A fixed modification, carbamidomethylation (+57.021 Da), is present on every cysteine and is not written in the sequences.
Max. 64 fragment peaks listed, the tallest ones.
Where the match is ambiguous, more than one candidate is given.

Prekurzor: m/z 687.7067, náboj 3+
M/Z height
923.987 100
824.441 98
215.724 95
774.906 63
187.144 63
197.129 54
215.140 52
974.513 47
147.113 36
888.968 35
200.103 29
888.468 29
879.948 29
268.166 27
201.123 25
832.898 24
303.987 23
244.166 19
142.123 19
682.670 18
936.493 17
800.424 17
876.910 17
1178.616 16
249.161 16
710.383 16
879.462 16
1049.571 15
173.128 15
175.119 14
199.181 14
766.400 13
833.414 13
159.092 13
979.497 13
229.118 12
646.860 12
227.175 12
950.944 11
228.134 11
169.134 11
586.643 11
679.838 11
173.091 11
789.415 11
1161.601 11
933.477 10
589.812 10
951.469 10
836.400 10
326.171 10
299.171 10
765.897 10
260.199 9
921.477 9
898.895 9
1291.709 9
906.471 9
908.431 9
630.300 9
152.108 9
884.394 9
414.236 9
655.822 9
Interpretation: LTAQVEQLELFQREQTK
Estimated probability: 99%
Other contenders: none
PTMs: none; Elemental formula: C90H149N25O30; Mass error: +3.9 ppm; Intensity explained: 63%; Cleavages seen: 12 of 16; Species: Bos taurus; Precursor neutral mass: 2060.098 Da
Assigned peaks: 147.11 is y1, 173.09 is int(TA), 187.14 is a2, 197.13 is b2-H2O, 200.10 is int(AQ), 201.12 is int(VE-CO), 215.14 is b2, 228.13 is int(QV), 229.12 is int(VE), 268.17 is b3-H2O, 299.17 is int(AQV), 414.24 is b4, 589.81 is y9++, 710.38 is y11++, 765.90 is y12-H2O++, 766.40 is y12-H2O++ isotope, 774.91 is y12++, 789.42 is y6, 824.44 is y13++, 879.46 is y14-H2O++, 879.95 is y14-NH3++, 888.47 is y14++, 888.97 is y14++ isotope, 923.99 is y15++, 936.49 is y7, 974.51 is y16++, 1049.57 is y8, 1161.60 is y9-NH3, 1178.62 is y9, 1291.71 is y10

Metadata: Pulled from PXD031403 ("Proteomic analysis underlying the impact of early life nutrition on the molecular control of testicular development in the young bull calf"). Sampled organism(s): Bos taurus. Conditions of this sample: material: testes parenchyma. Protease used: trypsin. Mass spectrometer: Q Exactive. Fragmentation method: HCD.